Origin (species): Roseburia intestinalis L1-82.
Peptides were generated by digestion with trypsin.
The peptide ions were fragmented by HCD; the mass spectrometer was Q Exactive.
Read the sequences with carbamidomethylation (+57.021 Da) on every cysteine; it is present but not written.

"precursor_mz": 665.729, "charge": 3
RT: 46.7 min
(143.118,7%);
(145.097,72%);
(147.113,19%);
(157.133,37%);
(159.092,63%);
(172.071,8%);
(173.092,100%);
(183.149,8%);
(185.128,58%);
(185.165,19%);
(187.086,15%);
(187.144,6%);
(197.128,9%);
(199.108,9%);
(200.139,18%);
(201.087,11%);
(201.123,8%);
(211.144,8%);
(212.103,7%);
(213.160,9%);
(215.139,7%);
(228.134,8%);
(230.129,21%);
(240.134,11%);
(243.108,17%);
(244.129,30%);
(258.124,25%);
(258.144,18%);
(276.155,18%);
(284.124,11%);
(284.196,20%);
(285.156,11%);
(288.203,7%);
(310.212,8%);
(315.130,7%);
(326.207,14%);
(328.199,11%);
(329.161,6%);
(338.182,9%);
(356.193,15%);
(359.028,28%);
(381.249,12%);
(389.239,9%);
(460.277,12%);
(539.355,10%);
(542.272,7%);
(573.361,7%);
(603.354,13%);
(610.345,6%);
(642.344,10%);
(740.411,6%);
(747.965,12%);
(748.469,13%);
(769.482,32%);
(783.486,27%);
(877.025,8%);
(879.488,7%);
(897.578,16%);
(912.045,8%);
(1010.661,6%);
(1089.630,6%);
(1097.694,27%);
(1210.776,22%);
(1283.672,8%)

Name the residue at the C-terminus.
Lysine [K].

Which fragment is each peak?
147.113 [y1], 276.155 [y2], 389.239 [y3], 460.277 [y4], 573.361 [y5], 769.482 [y7], 897.578 [y8], 1010.661 [y9], 1097.694 [y10], 1210.776 [y11], 747.965 [y14^2+], 783.486 [y15^2+], 912.045 [y17^2+], 173.092 [b2], 244.129 [b3], 258.144 [y2-H2O], 145.097 [a2], 157.133 [internal IA-CO], 172.071 [internal GN], 185.128 [internal IA], 185.165 [internal VI-CO], 197.128 [internal PV], 200.139 [internal NI-CO], 201.123 [internal LS], 213.160 [internal VI], 228.134 [internal NI], 230.129 [internal AW-CO], 243.108 [internal AGN], 258.124 [internal AW], 284.196 [internal VIA], 285.156 [internal GNI], 310.212 [internal PVI], 329.161 [internal AAW], 356.193 [internal AGNI], 381.249 [internal PVIA], 159.092 [imm. W], 748.469 [y14^2+ isotope]

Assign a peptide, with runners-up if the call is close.
#1 TAAWAGNILSIKPVIAIEK 99%

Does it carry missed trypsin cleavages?
None present.

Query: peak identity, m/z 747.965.
The peak at m/z 747.965 belongs to y14^2+, i.e. the last 14 residues (GNILSIKPVIAIEK), charge 2+.

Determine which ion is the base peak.
The identity of the m/z 173.092 peak is b2: the first 2 residues (TA), charge 1+.

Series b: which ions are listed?
b2 and b3.